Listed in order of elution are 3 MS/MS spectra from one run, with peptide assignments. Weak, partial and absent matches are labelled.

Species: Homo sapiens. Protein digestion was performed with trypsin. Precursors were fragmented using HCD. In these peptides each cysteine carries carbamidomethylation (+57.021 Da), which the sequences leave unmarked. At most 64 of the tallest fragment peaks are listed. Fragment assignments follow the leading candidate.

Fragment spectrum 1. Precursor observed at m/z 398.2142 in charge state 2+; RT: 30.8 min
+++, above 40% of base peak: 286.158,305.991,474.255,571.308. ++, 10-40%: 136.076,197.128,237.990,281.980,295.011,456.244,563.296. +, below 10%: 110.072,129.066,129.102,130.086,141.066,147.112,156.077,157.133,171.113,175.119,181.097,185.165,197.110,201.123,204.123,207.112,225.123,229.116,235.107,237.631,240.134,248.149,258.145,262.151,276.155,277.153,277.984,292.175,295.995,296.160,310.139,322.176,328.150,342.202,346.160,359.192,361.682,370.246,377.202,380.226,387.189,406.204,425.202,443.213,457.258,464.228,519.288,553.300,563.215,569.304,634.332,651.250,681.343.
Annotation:
147.11: y1
276.16: y2
377.20: y3
474.26: y4
237.63: y4 2+
571.31: y5
286.16: y5 2+
225.12: b2
322.18: b3
129.10: y1-H2O
130.09: y1-NH3
258.15: y2-H2O
359.19: y3-H2O
456.24: y4-H2O
229.12: y4-NH3 2+
553.30: y5-H2O
277.15: y5-H2O 2+
207.11: b2-H2O
197.13: a2
296.16: internal PPT
310.14: internal PTE-H2O
328.15: internal PTE
425.20: internal PPTE
Putative peptide: [Gln->pyro-Glu]-QLPPTEK
How sure: high

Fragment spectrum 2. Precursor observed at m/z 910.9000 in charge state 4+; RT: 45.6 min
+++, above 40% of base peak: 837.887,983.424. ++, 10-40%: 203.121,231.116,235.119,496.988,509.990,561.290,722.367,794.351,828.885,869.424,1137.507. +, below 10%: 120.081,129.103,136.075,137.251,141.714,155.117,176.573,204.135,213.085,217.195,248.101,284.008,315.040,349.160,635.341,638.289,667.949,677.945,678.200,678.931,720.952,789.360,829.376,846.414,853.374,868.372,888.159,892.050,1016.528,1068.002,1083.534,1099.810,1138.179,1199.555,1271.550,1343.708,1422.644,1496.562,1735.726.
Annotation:
204.14: y2
635.34: y7
722.37: y8
869.42: y9
1083.53: y11
789.36: y16 2+
837.89: y17 2+
231.12: b2
983.42: b16 2+
129.10: y1-H2O
1422.64: y15-H2O
828.89: y17-H2O 2+
829.38: y17-NH3 2+
203.12: a2
213.09: internal DP
235.12: internal PH
349.16: internal PHN
120.08: imm F
Putative peptide: VMIEEEMKEEMKEDVDPHNGADDVFSSSGSLGK via the M+1 peak
How sure: medium
Not ruled out: VMIEEEMKEEMKEDVDPHN[Deamidated]GADDVFSSSGSLGK, very low
Either deamidation, or the instrument picked a heavier isotope.

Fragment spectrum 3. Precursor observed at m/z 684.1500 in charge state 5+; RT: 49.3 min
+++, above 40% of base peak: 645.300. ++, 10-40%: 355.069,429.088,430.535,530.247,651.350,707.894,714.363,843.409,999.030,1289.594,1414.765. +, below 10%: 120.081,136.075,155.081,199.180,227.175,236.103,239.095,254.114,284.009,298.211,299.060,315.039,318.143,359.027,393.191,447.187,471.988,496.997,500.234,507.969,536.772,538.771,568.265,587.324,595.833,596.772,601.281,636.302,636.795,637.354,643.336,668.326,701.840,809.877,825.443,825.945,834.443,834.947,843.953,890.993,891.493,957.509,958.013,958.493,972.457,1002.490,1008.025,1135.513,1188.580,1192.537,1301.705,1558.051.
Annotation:
393.19: y3
530.25: y4
643.34: y5
714.36: y6
843.41: y7
972.46: y8
1135.51: y9
568.27: y9 2+
1192.54: y10
596.77: y10 2+
1289.59: y11
645.30: y11 2+
430.54: y11 3+
701.84: y12 2+
809.88: y14 2+
668.33: y18 3+
227.18: b2
298.21: b3
587.32: b12 2+
1301.71: b13
651.35: b13 2+
1414.77: b14
707.89: b14 2+
957.51: b19 2+
1008.03: b20 2+
636.30: y11-H2O 2+
636.80: y11-NH3 2+
834.44: b17-H2O 2+
834.95: b17-NH3 2+
890.99: b18-H2O 2+
891.49: b18-NH3 2+
999.03: b20-H2O 2+
199.18: a2
155.08: internal PG
318.14: internal PGY
447.19: internal PGYE
500.23: internal PSSLD
601.28: internal PSSLDT
136.08: imm Y
958.01: b19 2+ iso1
Putative peptide: ILAVAHSHSSLGQLPSSLDTLPGYEEALHMSR
How sure: high